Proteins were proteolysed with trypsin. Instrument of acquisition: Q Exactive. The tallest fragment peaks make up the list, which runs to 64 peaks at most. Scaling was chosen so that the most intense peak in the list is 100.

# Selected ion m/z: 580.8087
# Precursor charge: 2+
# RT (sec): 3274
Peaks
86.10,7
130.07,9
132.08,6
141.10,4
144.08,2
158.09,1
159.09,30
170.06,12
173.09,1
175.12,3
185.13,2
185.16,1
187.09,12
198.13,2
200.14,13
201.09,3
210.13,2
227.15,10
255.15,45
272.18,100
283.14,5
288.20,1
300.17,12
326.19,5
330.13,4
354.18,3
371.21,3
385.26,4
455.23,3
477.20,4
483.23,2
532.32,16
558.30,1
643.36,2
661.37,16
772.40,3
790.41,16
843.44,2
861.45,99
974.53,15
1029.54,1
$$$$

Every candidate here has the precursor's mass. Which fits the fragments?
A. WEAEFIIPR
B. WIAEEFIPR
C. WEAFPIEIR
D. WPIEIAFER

Option B, WIAEEFIPR.

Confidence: very strong
Peaks accounted for: 175.12 y1+ | 272.18 y2+ | 385.26 y3+ | 532.32 y4+ | 661.37 y5+ | 790.41 y6+ | 861.45 y7+ | 974.53 y8+ | 300.17 b2+ | 371.21 b3+ | 158.09 y1-NH3+ | 255.15 y2-NH3+ | 643.36 y5-H2O+ | 772.40 y6-H2O+ | 843.44 y7-H2O+ | 173.09 internal-AE-CO | 185.13 internal-IA | 201.09 internal-AE | 330.13 internal-AEE | 477.20 internal-AEEF | 86.10 L/I immonium | 159.09 W immonium